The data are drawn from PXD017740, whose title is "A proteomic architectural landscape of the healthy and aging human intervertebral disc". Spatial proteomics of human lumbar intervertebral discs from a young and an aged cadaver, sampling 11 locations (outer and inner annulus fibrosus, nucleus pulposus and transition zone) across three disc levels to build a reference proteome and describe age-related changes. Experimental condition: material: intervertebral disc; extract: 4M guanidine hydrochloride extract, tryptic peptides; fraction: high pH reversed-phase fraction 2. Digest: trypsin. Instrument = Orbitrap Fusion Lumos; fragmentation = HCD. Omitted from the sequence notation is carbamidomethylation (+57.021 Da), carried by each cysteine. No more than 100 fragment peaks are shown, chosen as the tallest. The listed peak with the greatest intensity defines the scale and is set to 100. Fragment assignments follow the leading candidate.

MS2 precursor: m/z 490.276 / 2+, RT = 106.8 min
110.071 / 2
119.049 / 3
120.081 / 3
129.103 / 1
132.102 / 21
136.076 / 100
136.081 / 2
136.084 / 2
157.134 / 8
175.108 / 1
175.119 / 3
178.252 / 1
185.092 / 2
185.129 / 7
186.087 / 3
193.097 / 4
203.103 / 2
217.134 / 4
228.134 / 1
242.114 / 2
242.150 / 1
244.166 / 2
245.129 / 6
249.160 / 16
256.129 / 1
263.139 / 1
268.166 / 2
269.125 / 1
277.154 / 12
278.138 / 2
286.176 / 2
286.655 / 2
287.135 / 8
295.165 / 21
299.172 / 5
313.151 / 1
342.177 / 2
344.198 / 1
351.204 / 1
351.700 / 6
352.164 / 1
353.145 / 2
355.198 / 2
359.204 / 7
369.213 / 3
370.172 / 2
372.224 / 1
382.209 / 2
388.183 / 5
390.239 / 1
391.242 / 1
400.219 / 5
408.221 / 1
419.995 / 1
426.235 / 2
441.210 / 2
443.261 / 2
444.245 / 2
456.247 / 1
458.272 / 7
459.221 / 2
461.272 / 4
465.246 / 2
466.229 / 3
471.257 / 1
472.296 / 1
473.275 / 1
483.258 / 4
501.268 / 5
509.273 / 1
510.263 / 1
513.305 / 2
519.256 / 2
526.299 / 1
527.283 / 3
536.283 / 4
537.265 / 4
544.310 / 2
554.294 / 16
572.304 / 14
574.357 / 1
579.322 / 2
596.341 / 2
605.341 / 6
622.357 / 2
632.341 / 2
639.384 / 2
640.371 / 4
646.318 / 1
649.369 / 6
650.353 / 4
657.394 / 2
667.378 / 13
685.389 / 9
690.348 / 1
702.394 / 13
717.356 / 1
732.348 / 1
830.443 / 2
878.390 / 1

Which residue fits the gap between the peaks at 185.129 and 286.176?
The residue matching the gap of 101.047 is threonine (T), residue mass 101.048.

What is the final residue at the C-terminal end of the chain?
Leucine or isoleucine, i.e. L/I.

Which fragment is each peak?
y1 +L 132.102, y2 +Y 295.165, b2 +LA 185.129, b3 +T 286.176, b5 +TG 444.245, b6 +Q 572.304, b7 +L 685.389, y2-18 277.154, y3-18 390.239, b3-18 268.166, b4-18 369.213, b5-18 426.235, b6-18 554.294, b7-18 667.378, b8-18 830.443, a2 157.134, a6 544.310, a7 657.394, TT-28 internal 175.108, TT-18 internal 185.092, GQ internal 186.087, TT internal 203.103, QL internal 242.150, TGQ-18 internal 269.125, TGQ internal 287.135, GQL internal 299.172, TTGQ internal 388.183, TGQL internal 400.219, imm. Y 136.076

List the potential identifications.
1. LATTGQLYL [99%]

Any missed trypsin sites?
There are none.

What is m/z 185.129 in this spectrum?
m/z 185.129 = b2; the first 2 residues (LA), charge 1+.

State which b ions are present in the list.
b2, b3, b5, b6 and b7.